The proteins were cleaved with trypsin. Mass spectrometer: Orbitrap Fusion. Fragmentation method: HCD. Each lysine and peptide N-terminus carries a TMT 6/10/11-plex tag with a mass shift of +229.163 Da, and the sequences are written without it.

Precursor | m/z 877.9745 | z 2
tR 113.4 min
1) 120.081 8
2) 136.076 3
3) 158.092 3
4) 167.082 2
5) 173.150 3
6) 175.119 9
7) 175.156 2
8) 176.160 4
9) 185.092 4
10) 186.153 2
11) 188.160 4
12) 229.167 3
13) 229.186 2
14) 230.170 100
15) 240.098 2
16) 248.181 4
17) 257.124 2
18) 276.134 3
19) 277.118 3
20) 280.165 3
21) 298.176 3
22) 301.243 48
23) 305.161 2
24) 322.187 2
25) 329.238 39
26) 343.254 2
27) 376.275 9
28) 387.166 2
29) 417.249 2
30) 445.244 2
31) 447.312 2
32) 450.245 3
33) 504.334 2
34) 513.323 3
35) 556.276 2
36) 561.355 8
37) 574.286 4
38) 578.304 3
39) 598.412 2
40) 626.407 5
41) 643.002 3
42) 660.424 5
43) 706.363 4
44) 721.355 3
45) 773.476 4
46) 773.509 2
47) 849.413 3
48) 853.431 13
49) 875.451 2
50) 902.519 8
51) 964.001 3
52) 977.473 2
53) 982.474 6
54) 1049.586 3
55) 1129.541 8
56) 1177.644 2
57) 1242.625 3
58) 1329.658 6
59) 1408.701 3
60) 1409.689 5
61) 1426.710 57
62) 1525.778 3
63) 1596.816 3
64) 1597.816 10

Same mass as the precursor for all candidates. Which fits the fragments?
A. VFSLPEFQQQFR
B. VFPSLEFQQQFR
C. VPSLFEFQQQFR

Pick C, VPSLFEFQQQFR. Matches among the b and y ions: 13 for A, 13 for B and 18 for C.

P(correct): 99%
Matched peaks: 120.08 -> Imm-F, 158.09 -> y1-NH3, 167.08 -> PS-H2O internal, 175.12 -> y1, 185.09 -> PS internal, 230.17 -> cleaved tag, 257.12 -> QQ internal, 276.13 -> FQ internal, 277.12 -> FE internal, 280.17 -> PSL-H2O internal, 298.18 -> PSL internal, 301.24 -> a1, 305.16 -> y2-NH3, 322.19 -> y2, 329.24 -> b1, 445.24 -> PSLF internal, 450.25 -> y3, 513.32 -> b3, 574.29 -> PSLFE internal, 578.30 -> y4, 598.41 -> a4, 626.41 -> b4, 706.36 -> y5, 721.36 -> PSLFEF internal, 773.48 -> b5, 853.43 -> y6, 902.52 -> b6, 982.47 -> y7, 1049.59 -> b7, 1129.54 -> y8, 1177.64 -> b8, 1242.63 -> y9, 1329.66 -> y10, 1408.70 -> y11-H2O, 1409.69 -> y11-NH3, 1426.71 -> y11